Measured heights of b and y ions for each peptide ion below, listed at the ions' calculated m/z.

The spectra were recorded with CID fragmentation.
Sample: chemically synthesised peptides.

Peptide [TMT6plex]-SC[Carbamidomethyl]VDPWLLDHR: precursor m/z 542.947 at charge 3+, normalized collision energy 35
175.1190:3 = y1
270.6481:1 = y4(2+)
312.1779:51 = y2
327.1901:5 = y5(2+)
420.2298:2 = y6(2+)
427.2048:10 = y3
468.7561:100 = y7(2+)
477.2329:7 = b2
526.2696:6 = y8(2+)
576.3013:7 = b3
653.3729:27 = y5
655.8192:2 = y10(2+)
691.3282:81 = b4
726.8608:3 = b10(2+)
788.3810:12 = b5
839.4523:5 = y6
936.5050:6 = y7
974.4603:9 = b6
1087.5444:2 = b7

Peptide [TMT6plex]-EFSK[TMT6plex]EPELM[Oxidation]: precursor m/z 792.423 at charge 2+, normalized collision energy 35
279.1373:2 = y2
359.2128:8 = b1
475.7892:5 = b4(2+)
505.2327:10 = y4
506.2812:5 = b2
539.7863:2 = y7(2+)
540.3105:37 = b5(2+)
588.8369:4 = b6(2+)
593.3132:3 = b3
653.3582:61 = b7(2+)
709.9002:100 = b8(2+)
950.5712:5 = b4
991.5331:3 = y6
1078.5652:6 = y7
1079.6138:26 = b5
1225.6335:5 = y8
1305.7091:2 = b7
1418.7932:1 = b8

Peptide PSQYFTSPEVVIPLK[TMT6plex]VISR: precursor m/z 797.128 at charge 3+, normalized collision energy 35
313.1506:11 = b3
375.2350:2 = y3
416.2843:3 = y5(2+)
472.8264:3 = y6(2+)
474.3035:3 = y4
476.2140:15 = b4
521.3527:13 = y7(2+)
577.8948:8 = y8(2+)
623.2824:17 = b5
627.4290:12 = y9(2+)
676.9632:14 = y10(2+)
724.3301:19 = b6
741.4845:15 = y11(2+)
790.0109:18 = y12(2+)
811.3621:10 = b7
831.5613:7 = y5
833.5269:71 = y13(2+)
884.0507:57 = y14(2+)
908.4149:4 = b8
957.5849:100 = y15(2+)
958.5402:34 = b15(2+)
1008.0744:15 = b16(2+)
1037.4574:5 = b9
1039.1166:76 = y16(2+)
1041.6982:11 = y7
1103.1459:11 = y17(2+)
1108.1324:11 = b18(2+)
1136.5259:4 = b10
1146.6619:5 = y18(2+)
1154.7822:4 = y8
1235.5942:3 = b11
1253.8507:3 = y9
1348.6783:3 = b12
1352.9191:1 = y10

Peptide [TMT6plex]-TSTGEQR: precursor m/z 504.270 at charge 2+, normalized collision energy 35
175.1190:6 = y1
303.1775:72 = y2
331.2179:5 = b1
418.2499:4 = b2
432.2201:1 = y3
489.2416:6 = y4
519.2976:7 = b3
576.3190:9 = b4
590.2892:2 = y5
677.3213:22 = y6
705.3616:100 = b5
833.4202:15 = b6

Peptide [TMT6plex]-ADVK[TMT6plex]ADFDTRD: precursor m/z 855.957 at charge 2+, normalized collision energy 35
301.2073:5 = b1
384.6616:2 = y6(2+)
391.1936:66 = y3
416.2343:15 = b2
472.3025:3 = b5(2+)
506.2205:1 = y4
515.3027:3 = b3
529.8160:6 = b6(2+)
598.8091:2 = y8(2+)
603.3502:1 = b7(2+)
648.3433:34 = y9(2+)
653.2889:44 = y5
660.8636:9 = b8(2+)
705.8568:11 = y10(2+)
711.3875:3 = b9(2+)
768.3159:23 = y6
789.4380:61 = b10(2+)
839.3530:18 = y7
872.5605:8 = b4
943.5977:4 = b5
1058.6246:67 = b6
1196.6108:3 = y8
1205.6930:2 = b7
1295.6793:12 = y9
1320.7200:100 = b8
1410.7063:2 = y10
1421.7677:2 = b9

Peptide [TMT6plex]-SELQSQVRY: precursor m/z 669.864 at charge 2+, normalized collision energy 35
317.2022:9 = b1
338.1823:3 = y2
437.2507:6 = y3
446.2448:37 = b2
447.2456:5 = y7(2+)
559.3289:25 = b3
565.3093:14 = y4
579.3275:100 = b8(2+)
652.3413:22 = y5
687.3875:31 = b4
774.4195:13 = b5
780.3999:12 = y6
893.4839:36 = y7
902.4781:27 = b6
1001.5465:22 = b7
1022.5266:13 = y8

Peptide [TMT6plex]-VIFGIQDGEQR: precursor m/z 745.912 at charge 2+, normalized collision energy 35
303.1775:29 = y2
329.2386:33 = b1
442.3227:64 = b2
489.2416:88 = y4
589.3911:21 = b3
604.2686:7 = y5
646.4125:26 = b4
759.4966:18 = b5
845.4112:6 = y7
887.5552:17 = b6
902.4326:28 = y8
1002.5822:100 = b7
1049.5011:41 = y9
1059.6036:3 = b8
1162.5851:40 = y10
1188.6462:28 = b9
1316.7048:11 = b10